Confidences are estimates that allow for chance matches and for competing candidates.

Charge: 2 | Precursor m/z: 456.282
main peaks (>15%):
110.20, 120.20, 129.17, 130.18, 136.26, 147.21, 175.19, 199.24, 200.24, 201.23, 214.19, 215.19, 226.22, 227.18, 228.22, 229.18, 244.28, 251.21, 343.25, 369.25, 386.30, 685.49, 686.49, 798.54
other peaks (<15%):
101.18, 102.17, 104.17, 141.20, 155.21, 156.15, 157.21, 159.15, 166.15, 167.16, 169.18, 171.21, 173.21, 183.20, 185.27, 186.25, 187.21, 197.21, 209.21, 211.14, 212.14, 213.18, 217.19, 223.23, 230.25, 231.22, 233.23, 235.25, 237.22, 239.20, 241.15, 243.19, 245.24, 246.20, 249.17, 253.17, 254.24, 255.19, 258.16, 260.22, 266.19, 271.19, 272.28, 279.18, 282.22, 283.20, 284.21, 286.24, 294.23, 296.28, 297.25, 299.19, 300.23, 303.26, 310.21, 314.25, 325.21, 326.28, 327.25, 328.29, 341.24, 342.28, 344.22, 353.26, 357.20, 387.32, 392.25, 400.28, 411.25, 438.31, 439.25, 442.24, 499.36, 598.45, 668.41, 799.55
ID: ILNVEVPK
Conf.: medium
Not ruled out: DIILNVPK - very low
The evidence is split between these peptides.
What each peak is for the leading candidate:
* 147.21 = y(1)
* 244.28 = y(2)
* 343.25 = y(3)
* 286.24 = y(5) 2+
* 685.49 = y(6)
* 798.54 = y(7)
* 227.18 = b(2)
* 341.24 = b(3)
* 129.17 = y(1)-H2O
* 226.22 = y(2)-H2O
* 326.28 = y(3)-NH3
* 209.21 = b(2)-H2O
* 199.24 = a(2)
* 686.49 = y(6) 13C
* 799.55 = y(7) 13C

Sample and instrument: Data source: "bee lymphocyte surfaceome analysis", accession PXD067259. The sample derives from Apis mellifera. The sample: material: hemocytes; extract: cell-surface tryptic shaving peptides. The peptides result from digestion with trypsin. The peptide ions were fragmented by HCD; the mass spectrometer was Orbitrap Exploris 240. Fragment m/z values are accurate only to about 0.5.